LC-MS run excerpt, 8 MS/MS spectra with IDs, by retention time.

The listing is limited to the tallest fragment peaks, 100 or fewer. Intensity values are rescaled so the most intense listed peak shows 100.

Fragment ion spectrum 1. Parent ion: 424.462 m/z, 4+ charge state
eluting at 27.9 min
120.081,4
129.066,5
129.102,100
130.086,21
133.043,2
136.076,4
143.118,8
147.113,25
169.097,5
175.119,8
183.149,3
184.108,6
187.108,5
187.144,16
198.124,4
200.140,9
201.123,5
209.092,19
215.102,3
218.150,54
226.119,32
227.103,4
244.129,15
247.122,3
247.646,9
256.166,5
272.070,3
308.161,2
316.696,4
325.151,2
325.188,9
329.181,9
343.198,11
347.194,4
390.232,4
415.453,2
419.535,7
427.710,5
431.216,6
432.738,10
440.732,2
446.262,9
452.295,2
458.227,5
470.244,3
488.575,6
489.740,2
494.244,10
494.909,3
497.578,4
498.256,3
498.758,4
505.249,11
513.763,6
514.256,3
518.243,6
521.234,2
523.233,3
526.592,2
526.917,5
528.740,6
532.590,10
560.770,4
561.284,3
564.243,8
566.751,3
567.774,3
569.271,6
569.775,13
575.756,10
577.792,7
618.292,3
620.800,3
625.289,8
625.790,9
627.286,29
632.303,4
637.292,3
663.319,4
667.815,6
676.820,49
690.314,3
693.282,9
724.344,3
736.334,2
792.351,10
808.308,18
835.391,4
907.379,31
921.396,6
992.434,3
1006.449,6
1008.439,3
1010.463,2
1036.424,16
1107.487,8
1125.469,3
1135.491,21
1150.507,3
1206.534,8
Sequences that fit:
#1 VDKVDEERYDVEAK (confident, 99%)
Labelled peaks: 129.102: y1-18; 218.150: y2; 676.820: y11^2; 627.286: y10^2; 147.113: y1; 130.086: y1-17; 569.775: y9^2; 343.198: b3; 505.249: y8^2; 494.244: y12^3; 532.590: y13^3; 325.188: b3-18; 446.262: y4; 329.181: y3-18; 200.140: y2-18; 625.790: b10^2+i; 625.289: b10^2; 564.243: ERYD internal; 667.815: y11-18^2; 187.108: a2; 201.123: y2-17; 458.227: DKVD internal; 347.194: y3; 560.770: y9-18^2; 136.076: Imm-Y; 215.102: b2; 561.284: y5; 567.774: b9^2; 724.344: y6; 440.732: y7^2

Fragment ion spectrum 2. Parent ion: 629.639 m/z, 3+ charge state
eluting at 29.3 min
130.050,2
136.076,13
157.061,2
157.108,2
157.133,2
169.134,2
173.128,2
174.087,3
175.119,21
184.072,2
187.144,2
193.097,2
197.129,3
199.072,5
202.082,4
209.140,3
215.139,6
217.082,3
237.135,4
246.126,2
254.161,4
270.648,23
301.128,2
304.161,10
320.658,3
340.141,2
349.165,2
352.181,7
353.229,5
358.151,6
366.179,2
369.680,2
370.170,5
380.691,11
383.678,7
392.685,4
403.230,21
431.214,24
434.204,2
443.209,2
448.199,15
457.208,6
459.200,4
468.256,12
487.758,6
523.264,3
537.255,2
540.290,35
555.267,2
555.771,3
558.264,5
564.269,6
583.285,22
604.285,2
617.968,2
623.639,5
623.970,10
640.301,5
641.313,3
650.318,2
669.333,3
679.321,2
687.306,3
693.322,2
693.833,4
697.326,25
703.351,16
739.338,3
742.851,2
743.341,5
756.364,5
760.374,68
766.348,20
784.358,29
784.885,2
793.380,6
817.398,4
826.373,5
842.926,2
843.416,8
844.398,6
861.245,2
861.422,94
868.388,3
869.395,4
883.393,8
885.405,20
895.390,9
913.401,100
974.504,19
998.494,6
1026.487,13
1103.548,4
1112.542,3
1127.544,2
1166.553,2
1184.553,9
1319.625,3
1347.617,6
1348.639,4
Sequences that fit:
#1 RPVDDGGSEITGYHVER (confident, 99%)
Labelled peaks: 913.401: b9; 861.422: y7; 760.374: y6; 540.290: y4; 784.358: b8; 697.326: b7; 431.214: y7^2; 270.648: y4^2; 583.285: b5; 403.230: y3; 175.119: y1; 885.405: a9; 766.348: b8-18; 974.504: y8; 703.351: y5; 448.199: b9-18^2; 1026.487: b10; 136.076: Imm-Y; 468.256: b4; 380.691: y6^2; 304.161: y2; 623.970: precursor-18^3+i; 895.390: b9-18; 1184.553: b12; 843.416: y7-18; 383.678: b8-18^2; 352.181: y5^2; 1347.617: b13; 457.208: b9^2; 487.758: y8^2; 998.494: a10; 358.151: GYH internal; 844.398: y7-17; 564.269: b11^2; 215.139: IT internal; 199.072: SE-18 internal; 743.341: y6-17; 756.364: a8; 640.301: b6; 353.229: b3; 623.639: precursor-18^3; 459.200: TGYH internal; 392.685: b8^2; 1103.548: y9; 237.135: b2-17; 202.082: GGS internal; 254.161: b2; 217.082: SE internal; 197.129: PV internal; 669.333: a7; 523.264: y4-17; 555.771: b11-18^2+i; 320.658: b6^2; 1319.625: a13; 187.144: IT-28 internal; 157.108: y1-18; 366.179: HVE internal; 184.072: GGS-18 internal; 555.267: b11-18^2; 349.165: b7^2; 679.321: b7-18; 301.128: YH internal; 1166.553: b12-18; 169.134: PV-28 internal

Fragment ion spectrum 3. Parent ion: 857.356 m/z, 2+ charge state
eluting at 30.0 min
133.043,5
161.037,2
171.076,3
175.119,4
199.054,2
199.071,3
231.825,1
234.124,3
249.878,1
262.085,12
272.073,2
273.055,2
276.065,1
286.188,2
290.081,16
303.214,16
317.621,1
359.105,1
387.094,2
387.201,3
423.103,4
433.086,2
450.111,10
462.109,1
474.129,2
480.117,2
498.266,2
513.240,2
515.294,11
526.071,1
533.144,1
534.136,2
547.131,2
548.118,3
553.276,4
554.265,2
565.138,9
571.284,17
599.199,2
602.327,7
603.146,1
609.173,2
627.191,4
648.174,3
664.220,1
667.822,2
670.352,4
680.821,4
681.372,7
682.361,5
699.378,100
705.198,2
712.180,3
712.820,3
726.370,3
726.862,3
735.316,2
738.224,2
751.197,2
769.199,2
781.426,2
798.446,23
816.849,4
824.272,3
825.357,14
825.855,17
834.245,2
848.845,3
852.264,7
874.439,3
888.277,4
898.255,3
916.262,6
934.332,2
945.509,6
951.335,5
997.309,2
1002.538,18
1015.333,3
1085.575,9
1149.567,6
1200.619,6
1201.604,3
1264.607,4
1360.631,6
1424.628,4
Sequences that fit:
#1 C(+57.02)EC(+57.02)DM(+15.99)GFVPSPDRK (confident, 99%)
Labelled peaks: 699.378: y6; 798.446: y7; 1002.538: y9; 825.855: precursor-64^2+i; 303.214: y2; 290.081: b2; 825.357: precursor-64^2; 262.085: a2; 515.294: y4; 450.111: b3; 565.138: b4; 1085.575: y10-64; 852.264: b7-64; 681.372: y6-18; 602.327: y5; 945.509: y8; 1360.631: y12-64; 1149.567: y10; 916.262: b7; 133.043: a1; 951.335: b8-64; 1424.628: y12; 423.103: C(+57.02)DM(+15.99) internal; 680.821: y12-64^2; 1264.607: y11; 553.276: PSPDR internal; 848.845: precursor-17^2; 1015.333: b8; 712.180: b5; 712.820: y12^2; 898.255: b7-18; 648.174: b5-64; 769.199: b6; 498.266: y4-17; 547.131: b4-18; 705.198: b6-64; 781.426: y7-17; 286.188: y2-17; 272.073: b2-18; 276.065: C(+57.02)D internal

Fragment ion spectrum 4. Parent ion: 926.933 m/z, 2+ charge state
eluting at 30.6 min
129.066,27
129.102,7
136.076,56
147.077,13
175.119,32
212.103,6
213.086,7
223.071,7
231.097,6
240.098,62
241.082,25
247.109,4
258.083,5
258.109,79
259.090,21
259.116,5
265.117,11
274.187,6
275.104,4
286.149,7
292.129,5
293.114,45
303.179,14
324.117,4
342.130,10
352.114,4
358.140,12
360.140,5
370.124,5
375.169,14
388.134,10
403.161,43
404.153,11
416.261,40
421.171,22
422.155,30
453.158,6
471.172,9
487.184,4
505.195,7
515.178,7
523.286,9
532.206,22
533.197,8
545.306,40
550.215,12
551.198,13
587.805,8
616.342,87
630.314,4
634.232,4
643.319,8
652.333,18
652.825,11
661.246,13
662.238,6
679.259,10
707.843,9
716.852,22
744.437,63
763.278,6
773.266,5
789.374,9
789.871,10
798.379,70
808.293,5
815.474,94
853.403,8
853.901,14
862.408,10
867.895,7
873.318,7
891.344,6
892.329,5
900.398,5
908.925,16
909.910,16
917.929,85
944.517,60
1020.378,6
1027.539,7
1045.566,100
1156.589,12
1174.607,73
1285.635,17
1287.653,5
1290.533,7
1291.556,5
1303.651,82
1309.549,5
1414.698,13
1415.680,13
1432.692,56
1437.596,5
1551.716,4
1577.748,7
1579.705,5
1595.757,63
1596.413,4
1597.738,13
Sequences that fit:
#1 EQYEEETEAKAELQR (confident, 99%)
Labelled peaks: 1045.566: y9; 815.474: y7; 616.342: y5; 917.929: precursor-18^2; 1303.651: y11; 258.109: b2; 1174.607: y10; 798.379: y13^2; 744.437: y6; 1595.757: y13; 240.098: b2-18; 944.517: y8; 136.076: Imm-Y; 1432.692: y12; 293.114: YE internal; 403.161: b3-18; 545.306: y4; 416.261: y3; 175.119: y1; 422.155: YEE internal; 241.082: b2-17; 421.171: b3; 532.206: b4-18; 716.852: y12^2; 259.090: EE internal; 652.333: y11^2; 1285.635: y11-18; 303.179: y2; 853.901: y14-17^2; 661.246: b5-18; 551.198: YEEE internal; 550.215: b4; 1156.589: y10-18; 265.117: YE-28 internal; 342.130: EET-18 internal; 679.259: b5; 789.871: y13-17^2; 388.134: EEE internal; 862.408: y14^2; 789.374: y13-18^2; 707.843: y12-18^2; 523.286: y9^2; 587.805: y10^2; 853.403: y14-18^2; 643.319: y11-18^2; 1577.748: y13-18; 286.149: y2-17; 213.086: ET-18 internal; 1020.378: b8-18; 231.097: ET internal; 891.344: b7-18; 370.124: EEE-18 internal; 292.129: QY internal; 1437.596: b12; 360.140: EET internal; 808.293: b6; 892.329: b7-17; 275.104: YE-18 internal

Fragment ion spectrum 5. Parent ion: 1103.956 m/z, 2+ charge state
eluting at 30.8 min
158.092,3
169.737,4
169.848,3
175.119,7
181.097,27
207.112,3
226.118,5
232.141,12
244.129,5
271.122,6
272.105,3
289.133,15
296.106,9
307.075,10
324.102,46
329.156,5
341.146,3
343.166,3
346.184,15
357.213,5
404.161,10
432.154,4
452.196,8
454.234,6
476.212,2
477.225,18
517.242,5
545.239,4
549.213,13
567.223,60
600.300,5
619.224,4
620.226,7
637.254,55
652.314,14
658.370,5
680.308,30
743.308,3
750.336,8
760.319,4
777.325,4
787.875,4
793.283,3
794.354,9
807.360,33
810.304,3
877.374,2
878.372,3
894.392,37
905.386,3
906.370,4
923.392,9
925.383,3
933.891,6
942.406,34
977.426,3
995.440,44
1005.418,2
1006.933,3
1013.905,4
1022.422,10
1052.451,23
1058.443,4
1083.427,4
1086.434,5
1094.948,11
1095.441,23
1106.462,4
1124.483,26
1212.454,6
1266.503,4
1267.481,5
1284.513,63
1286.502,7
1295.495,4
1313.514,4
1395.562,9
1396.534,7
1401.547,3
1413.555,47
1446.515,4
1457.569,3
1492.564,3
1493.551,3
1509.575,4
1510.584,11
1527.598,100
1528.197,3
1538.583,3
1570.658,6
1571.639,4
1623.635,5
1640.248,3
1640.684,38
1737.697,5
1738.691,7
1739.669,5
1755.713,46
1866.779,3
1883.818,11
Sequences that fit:
#1 YC(+57.02)KDINEC(+57.02)ETSGIC(+57.02)MNGR (confident, 99%)
Labelled peaks: 1527.598: y13; 1284.513: y11; 567.223: b4; 637.254: y5; 1413.555: y12; 1755.713: y15; 324.102: b2; 995.440: y9; 1640.684: y14; 894.392: y8; 942.406: y16^2; 807.360: y7; 680.308: b5; 1124.483: y10; 1095.441: precursor-17^2; 477.225: y4; 289.133: C(+57.02)K internal; 346.184: y3; 652.314: a5; 549.213: b4-18; 232.141: y2; 1883.818: y16; 1094.948: precursor-18^2; 1510.584: y13-17; 1022.422: y17^2; 404.161: C(+57.02)KD internal; 923.392: b7; 794.354: b6; 296.106: a2; 750.336: y6; 452.196: b3; 1738.691: y15-17; 620.226: y5-17; 1396.534: y12-17; 175.119: y1; 933.891: y16-17^2; 1570.658: b13; 1267.481: y11-17; 1737.697: y15-18; 517.242: C(+57.02)KDI internal; 244.129: KD internal; 357.213: KDI internal; 329.156: y3-17; 1313.514: b10; 777.325: b6-17; 1106.462: y10-18; 1013.905: y17-17^2; 1266.503: y11-18; 1295.495: b10-18; 1083.427: b8; 906.370: b7-17; 1457.569: b12; 977.426: y9-18; 1866.779: y16-17; 158.092: y1-17; 905.386: b7-18; 877.374: y8-17

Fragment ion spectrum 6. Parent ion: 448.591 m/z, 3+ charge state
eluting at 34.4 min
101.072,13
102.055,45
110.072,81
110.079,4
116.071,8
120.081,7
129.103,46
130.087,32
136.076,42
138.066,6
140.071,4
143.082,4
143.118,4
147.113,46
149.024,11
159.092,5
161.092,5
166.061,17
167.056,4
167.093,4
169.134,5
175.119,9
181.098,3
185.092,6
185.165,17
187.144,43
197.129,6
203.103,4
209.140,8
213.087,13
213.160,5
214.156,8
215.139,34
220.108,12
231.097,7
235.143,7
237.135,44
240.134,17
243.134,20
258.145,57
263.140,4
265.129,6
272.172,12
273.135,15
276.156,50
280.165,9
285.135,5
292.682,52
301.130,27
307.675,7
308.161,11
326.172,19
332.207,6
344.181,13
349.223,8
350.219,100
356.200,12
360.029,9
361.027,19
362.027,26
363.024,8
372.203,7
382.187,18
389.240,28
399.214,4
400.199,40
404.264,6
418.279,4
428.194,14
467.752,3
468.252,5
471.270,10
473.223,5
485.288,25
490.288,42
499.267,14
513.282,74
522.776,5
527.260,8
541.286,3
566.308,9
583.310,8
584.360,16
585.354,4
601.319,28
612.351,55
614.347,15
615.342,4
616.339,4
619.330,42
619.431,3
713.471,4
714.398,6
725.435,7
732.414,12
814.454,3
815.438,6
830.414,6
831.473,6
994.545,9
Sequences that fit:
#1 IVHYVIETLEK (confident, 99%)
Labelled peaks: 350.219: b3; 110.072: Imm-H; 513.282: b4; 258.145: y2-18; 612.351: b5; 276.156: y2; 147.113: y1; 129.103: y1-18; 102.055: Imm-E; 237.135: y4-17^2; 187.144: TL-28 internal; 136.076: Imm-Y; 619.330: y5; 490.288: y4; 400.199: VHY internal; 215.139: TL internal; 130.087: y1-17; 389.240: y3; 601.319: y5-18; 301.130: HY internal; 485.288: a4; 243.134: IE internal; 326.172: IET-18 internal; 185.165: a2; 584.360: a5; 273.135: HY-28 internal; 499.267: VHYV internal; 344.181: IET internal; 213.087: ET-18 internal; 732.414: y6; 994.545: y8; 566.308: y9^2; 231.097: ET internal; 235.143: YV-28 internal; 725.435: b6; 197.129: TL-18 internal; 332.207: b3-18; 714.398: y6-18; 213.160: b2; 473.223: ETLE internal; 263.140: YV internal; 203.103: ET-28 internal; 814.454: y7-17

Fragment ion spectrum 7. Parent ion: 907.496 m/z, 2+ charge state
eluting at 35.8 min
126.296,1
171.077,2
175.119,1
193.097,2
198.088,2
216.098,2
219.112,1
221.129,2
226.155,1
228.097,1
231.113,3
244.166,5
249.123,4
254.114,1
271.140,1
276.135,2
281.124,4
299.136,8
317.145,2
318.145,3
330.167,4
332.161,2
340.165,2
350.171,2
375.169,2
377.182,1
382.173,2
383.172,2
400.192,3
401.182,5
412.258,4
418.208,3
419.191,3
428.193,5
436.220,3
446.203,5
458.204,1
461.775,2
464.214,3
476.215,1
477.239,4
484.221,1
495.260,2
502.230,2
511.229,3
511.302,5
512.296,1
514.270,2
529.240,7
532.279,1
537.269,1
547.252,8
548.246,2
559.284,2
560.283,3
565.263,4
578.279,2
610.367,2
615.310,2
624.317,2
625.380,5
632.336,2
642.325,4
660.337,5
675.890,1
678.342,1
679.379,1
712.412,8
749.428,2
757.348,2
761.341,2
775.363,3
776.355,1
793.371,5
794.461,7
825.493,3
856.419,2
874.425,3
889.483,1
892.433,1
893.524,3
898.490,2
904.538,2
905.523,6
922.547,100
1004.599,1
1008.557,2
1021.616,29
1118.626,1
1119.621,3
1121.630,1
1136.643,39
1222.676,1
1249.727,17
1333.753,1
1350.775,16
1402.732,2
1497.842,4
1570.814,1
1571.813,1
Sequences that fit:
#1 AGSTFTIDVPISGRPAPK (confident, 99%)
Labelled peaks: 922.547: y9; 1136.643: y11; 1021.616: y10; 1249.727: y12; 1350.775: y13; 547.252: b6-18; 712.412: y7; 299.136: b4-18; 905.523: y9-17; 660.337: b7-18; 244.166: y2; 793.371: b8; 511.302: PISGR internal; 625.380: y6; 446.203: b5-18; 1497.842: y14; 412.258: y4; 249.123: TF internal; 330.167: TID internal; 565.263: b6; 825.493: y8; 231.113: TF-18 internal; 1119.621: y11-17; 874.425: b9-18; 775.363: b8-18; 464.214: b5; 436.220: a5; 332.161: TFT-18 internal; 221.129: TF-28 internal; 461.775: y9^2; 904.538: y9-18; 317.145: b4; 198.088: b3-18; 1402.732: b14; 350.171: TFT internal; 749.428: y14^2; 898.490: precursor-18^2; 216.098: b3; 1004.599: y10-17; 678.342: b7; 1571.813: b16+i; 892.433: b9; 1118.626: y11-18; 1570.814: b16; 537.269: a6; 675.890: y13^2; 1333.753: y13-17; 226.155: y2-18

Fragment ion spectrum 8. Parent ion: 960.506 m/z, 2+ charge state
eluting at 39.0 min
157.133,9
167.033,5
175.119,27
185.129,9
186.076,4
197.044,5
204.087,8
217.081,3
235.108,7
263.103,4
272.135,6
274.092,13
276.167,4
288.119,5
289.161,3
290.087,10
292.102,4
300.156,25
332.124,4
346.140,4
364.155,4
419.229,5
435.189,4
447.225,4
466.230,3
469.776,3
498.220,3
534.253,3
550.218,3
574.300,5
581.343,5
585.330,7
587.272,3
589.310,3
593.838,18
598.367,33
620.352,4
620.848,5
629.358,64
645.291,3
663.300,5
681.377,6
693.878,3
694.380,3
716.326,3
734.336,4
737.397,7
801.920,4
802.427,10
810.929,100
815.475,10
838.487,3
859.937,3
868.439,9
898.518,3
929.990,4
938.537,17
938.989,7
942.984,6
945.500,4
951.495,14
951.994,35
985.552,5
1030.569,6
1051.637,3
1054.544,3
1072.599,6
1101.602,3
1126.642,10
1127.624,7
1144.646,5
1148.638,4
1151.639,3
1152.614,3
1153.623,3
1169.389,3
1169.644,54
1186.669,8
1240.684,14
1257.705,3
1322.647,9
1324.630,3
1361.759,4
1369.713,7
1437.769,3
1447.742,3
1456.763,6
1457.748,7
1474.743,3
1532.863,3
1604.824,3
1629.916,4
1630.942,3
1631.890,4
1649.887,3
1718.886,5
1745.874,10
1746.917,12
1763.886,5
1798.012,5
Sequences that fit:
#1 ALDFSEAPSFTRPLVNR (confident, 99%)
Labelled peaks: 810.929: y14^2; 629.358: y11^2; 1169.644: y10-17; 951.994: precursor-17^2; 598.367: y5; 175.119: y1; 300.156: b3; 593.838: y10^2; 1240.684: y11-17; 951.495: precursor-18^2; 1745.874: b16; 157.133: a2; 185.129: b2; 868.439: y15^2; 1322.647: b12; 1186.669: y10; 1369.713: y12-17; 235.108: FS internal; 737.397: y13^2; 585.330: y10-17^2; 1456.763: y13-17; 272.135: y2-17; 1072.599: y9-17; 620.848: y11-17^2; 985.552: y8-17; 288.119: SEA internal; 581.343: y5-17; 663.300: b6; 419.229: a4; 734.336: b7; 447.225: b4; 620.352: y11-18^2; 801.920: y14-18^2; 435.189: FSEA internal; 263.103: DF internal; 289.161: y2; 534.253: b5; 694.380: y12^2+i; 838.487: y7-17; 859.937: y15-17^2; 693.878: y12^2; 645.291: b6-18; 716.326: b7-18; 217.081: SE internal; 589.310: PSFTR internal; 1257.705: y11

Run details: Material from Sus scrofa domesticus was analysed. Sample details: material: decellularized heart extracellular matrix hydrogel. Cleaved with trypsin. Note that the data were acquired on Q Exactive HF with HCD fragmentation.